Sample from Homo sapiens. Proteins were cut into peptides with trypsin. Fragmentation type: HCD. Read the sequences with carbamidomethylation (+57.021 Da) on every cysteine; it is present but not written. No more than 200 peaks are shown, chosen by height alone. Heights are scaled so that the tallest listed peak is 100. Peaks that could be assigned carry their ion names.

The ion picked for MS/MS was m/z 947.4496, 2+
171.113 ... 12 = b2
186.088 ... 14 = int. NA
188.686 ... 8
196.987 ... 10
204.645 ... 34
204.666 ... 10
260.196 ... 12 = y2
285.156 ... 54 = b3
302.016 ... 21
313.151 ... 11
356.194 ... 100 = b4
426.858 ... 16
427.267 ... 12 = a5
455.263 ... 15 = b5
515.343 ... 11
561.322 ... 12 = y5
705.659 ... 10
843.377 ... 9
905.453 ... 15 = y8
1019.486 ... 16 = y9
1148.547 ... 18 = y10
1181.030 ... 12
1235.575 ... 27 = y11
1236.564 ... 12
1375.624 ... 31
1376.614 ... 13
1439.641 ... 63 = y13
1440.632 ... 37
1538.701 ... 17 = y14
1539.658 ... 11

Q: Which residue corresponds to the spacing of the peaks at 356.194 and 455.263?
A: The peaks are 99.069 apart, matching valine (V) with residue mass 99.068.

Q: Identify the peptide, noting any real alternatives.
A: AVNAVGM[Oxidation]SENSQESDVIK
Match confidence: secure, 99%
Runners-up: none

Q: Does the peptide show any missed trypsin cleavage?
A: None.

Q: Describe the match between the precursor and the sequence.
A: Against the calculated m/z of 947.4466, the error is +3.2 ppm.